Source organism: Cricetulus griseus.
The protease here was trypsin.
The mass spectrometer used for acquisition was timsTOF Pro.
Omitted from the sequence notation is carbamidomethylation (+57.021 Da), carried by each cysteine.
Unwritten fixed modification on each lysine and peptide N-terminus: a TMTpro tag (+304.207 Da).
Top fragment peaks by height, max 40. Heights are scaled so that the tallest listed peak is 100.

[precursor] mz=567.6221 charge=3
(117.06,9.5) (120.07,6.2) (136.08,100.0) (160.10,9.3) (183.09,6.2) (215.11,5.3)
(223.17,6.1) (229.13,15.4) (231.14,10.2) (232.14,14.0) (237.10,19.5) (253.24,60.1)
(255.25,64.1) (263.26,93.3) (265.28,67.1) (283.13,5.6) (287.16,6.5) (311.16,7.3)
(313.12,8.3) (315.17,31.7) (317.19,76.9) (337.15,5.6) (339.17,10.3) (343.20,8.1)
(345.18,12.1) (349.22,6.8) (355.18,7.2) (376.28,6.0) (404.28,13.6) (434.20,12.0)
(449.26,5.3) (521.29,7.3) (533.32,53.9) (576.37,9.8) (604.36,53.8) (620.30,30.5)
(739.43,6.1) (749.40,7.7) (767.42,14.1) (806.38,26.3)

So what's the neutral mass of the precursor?
(m/z − 1.00728) × 3 = 1699.844 Da.

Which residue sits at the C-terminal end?
R = arginine.

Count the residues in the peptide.
Number of residues: 12.

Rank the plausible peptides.
VEAYQWSVSDGR
Conf.: high

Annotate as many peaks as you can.
232.14: y2
434.20: y4
620.30: y6
806.38: y7
404.28: b1
533.32: b2
604.36: b3
767.42: b4
215.11: y2-NH3
376.28: a1
576.37: a3
739.43: a4
136.08: Y immonium